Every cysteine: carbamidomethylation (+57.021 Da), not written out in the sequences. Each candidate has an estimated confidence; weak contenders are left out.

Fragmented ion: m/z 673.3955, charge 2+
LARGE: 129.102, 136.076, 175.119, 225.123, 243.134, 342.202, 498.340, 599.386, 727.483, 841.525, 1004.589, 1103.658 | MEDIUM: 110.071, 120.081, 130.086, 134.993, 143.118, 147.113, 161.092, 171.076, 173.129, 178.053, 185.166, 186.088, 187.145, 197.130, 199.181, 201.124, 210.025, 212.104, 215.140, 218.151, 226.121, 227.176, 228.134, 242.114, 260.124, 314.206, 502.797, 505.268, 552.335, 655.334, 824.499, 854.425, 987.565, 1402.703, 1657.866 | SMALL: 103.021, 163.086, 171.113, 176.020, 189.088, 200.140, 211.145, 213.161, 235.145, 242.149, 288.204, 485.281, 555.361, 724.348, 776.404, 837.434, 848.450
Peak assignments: y1 +R at 175.119 | y2 +L at 288.204 | y4 +PL at 498.340 | y5 +T at 599.386 | y6 +K at 727.483 | y7 +N at 841.525 | y8 +Y at 1004.589 | y8 2+ at 502.797 | y9 +V at 1103.658 | y9 2+ at 552.335 | b2 +(+42.01)-SI at 243.134 | b3 +V at 342.202 | b4 +Y at 505.268 | b7 +NKT at 848.450 | y7-NH3 at 824.499 | y8-NH3 at 987.565 | b2-H2O at 225.123 | a2 at 215.140 | a3 at 314.206 | IV-CO internal at 185.166 | LL-CO internal at 199.181 | PL internal at 211.145 | IV internal at 213.161 | LL internal at 227.176 | imm(Y) at 136.076
Possible identities:
* (+42.01)-SIVYNKTPLLR	99%
Mods: acetylation on the N-terminus; Calculated mass: 1344.7765 Da; Share of listed intensity explained: 68%; Bonds covered: 8 of 10; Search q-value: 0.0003; From protein: Catabolic L-serine/threonine dehydratase (CHA1, P25379)

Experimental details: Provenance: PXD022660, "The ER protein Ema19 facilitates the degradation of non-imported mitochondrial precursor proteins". Species in the dataset: Chlamydomonas reinhardtii and Saccharomyces cerevisiae. The sample: material: cell lysate; medium: full medium with 2% glucose; extract: GFP-Trap co-immunoprecipitation, on-bead tryptic digest. The protease used was trypsin. These spectra were measured on Q Exactive HF. These are deconvoluted peaks, so an ion of higher charge, the precursor included, can appear at its 1+ m/z.